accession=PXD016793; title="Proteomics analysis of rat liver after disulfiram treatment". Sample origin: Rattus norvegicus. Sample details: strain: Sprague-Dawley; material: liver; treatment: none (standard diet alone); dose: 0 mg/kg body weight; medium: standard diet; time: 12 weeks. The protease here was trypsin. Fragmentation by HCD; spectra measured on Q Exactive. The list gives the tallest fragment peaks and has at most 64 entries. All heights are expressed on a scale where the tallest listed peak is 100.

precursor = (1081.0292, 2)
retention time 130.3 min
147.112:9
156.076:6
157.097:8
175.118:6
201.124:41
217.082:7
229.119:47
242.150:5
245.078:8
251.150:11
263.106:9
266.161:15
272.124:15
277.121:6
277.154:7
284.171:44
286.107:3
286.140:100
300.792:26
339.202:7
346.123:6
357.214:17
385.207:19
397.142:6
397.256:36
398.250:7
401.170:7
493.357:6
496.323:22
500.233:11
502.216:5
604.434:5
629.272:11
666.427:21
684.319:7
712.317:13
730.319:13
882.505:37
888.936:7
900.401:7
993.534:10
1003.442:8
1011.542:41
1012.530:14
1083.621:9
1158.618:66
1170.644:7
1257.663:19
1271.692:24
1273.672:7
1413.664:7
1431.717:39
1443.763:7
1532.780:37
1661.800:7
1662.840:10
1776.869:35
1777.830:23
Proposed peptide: DLGVDETC(cam)LFESEGLVLHK
Probability: 99%
Close rivals: nothing close
Monoisotopic mass: 2160.0409 Da
Precursor mass error: +1.4 ppm
Share of listed intensity explained: 77%
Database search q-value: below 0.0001
Protein: Similar to growth arrest-specific protein 2-mouse (Predicted), isoform CRA_b (Gas2, A6JBH5)
Observed mass: 2160.044 Da
Annotated peaks:
ion	m/z
y1	147.112
y2	284.171
y3	397.256
y4	496.323
y6	666.427
y8	882.505
y9	1011.542
y10	1158.618
y11	1271.692
y12	1431.717
y13	1532.780
y14	1661.800
y15	1776.869
y15²⁺	888.936
b2	229.119
b3	286.140
b4	385.207
b5	500.233
b6	629.272
b7	730.319
b9	1003.442
y2-H2O	266.161
y9-H2O	993.534
b7-H2O	712.317
a2	201.124
a4	357.214
internal GV	157.097
internal ES	217.082
internal DE	245.078
internal LH	251.150
internal GVD	272.124
internal DET	346.123